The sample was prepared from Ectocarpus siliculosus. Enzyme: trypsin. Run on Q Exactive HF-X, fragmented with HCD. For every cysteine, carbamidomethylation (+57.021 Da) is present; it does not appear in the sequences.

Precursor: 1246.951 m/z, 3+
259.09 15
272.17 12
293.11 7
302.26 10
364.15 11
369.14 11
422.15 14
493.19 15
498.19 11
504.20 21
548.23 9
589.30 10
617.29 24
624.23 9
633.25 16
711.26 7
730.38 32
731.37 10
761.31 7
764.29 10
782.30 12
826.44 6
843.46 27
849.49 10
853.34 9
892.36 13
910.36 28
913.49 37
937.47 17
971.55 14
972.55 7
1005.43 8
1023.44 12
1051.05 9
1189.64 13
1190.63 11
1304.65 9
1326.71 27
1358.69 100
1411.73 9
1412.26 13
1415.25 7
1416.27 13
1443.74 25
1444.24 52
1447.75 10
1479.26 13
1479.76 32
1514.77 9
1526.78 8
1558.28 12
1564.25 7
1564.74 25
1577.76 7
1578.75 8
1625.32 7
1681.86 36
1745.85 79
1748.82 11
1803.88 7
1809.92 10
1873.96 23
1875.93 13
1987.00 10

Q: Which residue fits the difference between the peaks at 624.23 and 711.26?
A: Taking the difference yields 87.03, in agreement with serine (S), residue mass 87.03.

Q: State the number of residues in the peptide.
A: 35 amino acid residues.

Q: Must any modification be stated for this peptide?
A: Yes, the following: oxidation on M31.

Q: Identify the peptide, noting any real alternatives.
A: AYEEMSAAGIPEYNILIKPAGTDDYLPAGVM[Oxidation]AVPR [very high]

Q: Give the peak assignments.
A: 272.17 = y2; 589.30 = y5; 913.49 = y9; 1189.64 = y11; 1304.65 = y12; 1577.76 = y15; 1745.85 = y17; 1873.96 = y18; 937.47 = y18^2; 1987.00 = y19; 1358.69 = y25^2; 1415.25 = y26^2; 1443.74 = y27^2; 1479.26 = y28^2; 1514.77 = y29^2; 1558.28 = y30^2; 364.15 = b3; 493.19 = b4; 624.23 = b5; 711.26 = b6; 782.30 = b7; 853.34 = b8; 910.36 = b9; 1023.44 = b10; 849.49 = y9-CH4SO; 764.29 = b7-H2O; 892.36 = b9-H2O; 1005.43 = b10-H2O; 259.09 = int. EE; 293.11 = int. YE; 422.15 = int. YEE; 504.20 = int. PEYN; 617.29 = int. PEYNI; 730.38 = int. PEYNIL; 1444.24 = y27^2+i; 1479.76 = y28^2+i

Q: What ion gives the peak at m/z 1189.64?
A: That peak, m/z 1189.64, is y11: the last 11 residues (YLPAGVMAVPR), charge 1+.